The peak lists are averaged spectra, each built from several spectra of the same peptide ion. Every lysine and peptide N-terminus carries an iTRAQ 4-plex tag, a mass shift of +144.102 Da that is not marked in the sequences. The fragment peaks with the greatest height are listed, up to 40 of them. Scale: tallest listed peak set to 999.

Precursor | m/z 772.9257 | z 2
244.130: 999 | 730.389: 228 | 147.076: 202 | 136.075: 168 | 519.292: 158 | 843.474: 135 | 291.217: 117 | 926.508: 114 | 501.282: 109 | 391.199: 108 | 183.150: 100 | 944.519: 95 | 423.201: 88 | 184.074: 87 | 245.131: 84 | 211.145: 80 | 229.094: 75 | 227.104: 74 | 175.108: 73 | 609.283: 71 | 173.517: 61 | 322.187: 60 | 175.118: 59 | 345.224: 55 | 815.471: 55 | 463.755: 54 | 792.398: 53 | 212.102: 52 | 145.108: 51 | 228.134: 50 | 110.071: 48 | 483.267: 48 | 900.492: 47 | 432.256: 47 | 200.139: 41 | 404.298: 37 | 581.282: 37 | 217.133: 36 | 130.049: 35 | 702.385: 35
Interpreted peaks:
y1: 147.08
y2: 244.13
y3: 391.20
y6: 702.39
y7: 815.47
b2: 345.22
b3: 432.26
b4: 519.29
b6: 730.39
b7: 843.47
b8: 944.52
y1-NH3: 130.05
y2-NH3: 227.10
b4-H2O: 501.28
b8-H2O: 926.51
internal PI-CO: 183.15
internal NI-CO: 200.14
internal PI: 211.15
internal PN: 212.10
internal FP-CO: 217.13
internal NI: 228.13
internal FP: 245.13
whole tag: 145.11
Suggested sequence: SLSSPNITPIFPQ (confident)
Calculated mass: 1543.8368 Da
Explained intensity: 71%
Cleavages seen: 9 of 12
Stretches of unproven order: S1-L2, P5-N6, P9-I10

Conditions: Organism: Plasmodium falciparum. The method of fragmentation was HCD.